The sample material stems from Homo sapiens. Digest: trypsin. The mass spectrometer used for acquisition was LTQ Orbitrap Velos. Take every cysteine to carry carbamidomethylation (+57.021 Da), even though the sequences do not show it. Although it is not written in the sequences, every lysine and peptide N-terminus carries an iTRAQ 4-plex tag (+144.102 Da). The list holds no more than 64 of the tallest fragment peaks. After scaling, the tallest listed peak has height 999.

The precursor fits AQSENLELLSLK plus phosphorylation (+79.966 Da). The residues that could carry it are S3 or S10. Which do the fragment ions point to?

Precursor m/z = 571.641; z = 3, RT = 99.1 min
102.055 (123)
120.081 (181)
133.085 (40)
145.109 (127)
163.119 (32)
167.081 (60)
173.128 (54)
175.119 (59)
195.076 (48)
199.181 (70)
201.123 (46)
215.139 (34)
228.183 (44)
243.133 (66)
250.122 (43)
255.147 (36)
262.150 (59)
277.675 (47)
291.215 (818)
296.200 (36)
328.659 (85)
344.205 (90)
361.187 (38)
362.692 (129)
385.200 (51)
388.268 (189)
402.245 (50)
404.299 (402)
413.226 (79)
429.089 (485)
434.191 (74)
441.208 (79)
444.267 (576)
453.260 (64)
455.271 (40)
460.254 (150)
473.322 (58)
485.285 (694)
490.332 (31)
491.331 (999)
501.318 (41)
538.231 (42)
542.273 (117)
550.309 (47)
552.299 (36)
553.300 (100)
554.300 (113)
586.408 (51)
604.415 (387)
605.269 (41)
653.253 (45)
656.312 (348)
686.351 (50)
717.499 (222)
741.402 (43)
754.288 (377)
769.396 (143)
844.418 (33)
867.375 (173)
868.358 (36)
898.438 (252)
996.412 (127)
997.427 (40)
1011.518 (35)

S3 fits y3 at 491.331, y4 at 604.415 and b5 at 754.288; the alternative, S10, fails to. The modification is assigned to S3: AQS[+79.9663]ENLELLSLK.

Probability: 99%
Peaks accounted for: 291.215 [y1], 404.299 [y2], 491.331 [y3], 604.415 [y4], 717.499 [y5], 344.205 [b2], 754.288 [b5], 867.375 [b6], 996.412 [b7], 473.322 [y3-H2O], 586.408 [y4-H2O], 413.226 [b3-H3PO4], 542.273 [b4-H3PO4], 656.312 [b5-H3PO4], 769.396 [b6-H3PO4], 898.438 [b7-H3PO4], 1011.518 [b8-H3PO4], 173.128 [int LS-CO], 201.123 [int LS], 215.139 [int LE-CO], 243.133 [int LE], 102.055 [imm. E], 145.109 [intact tag]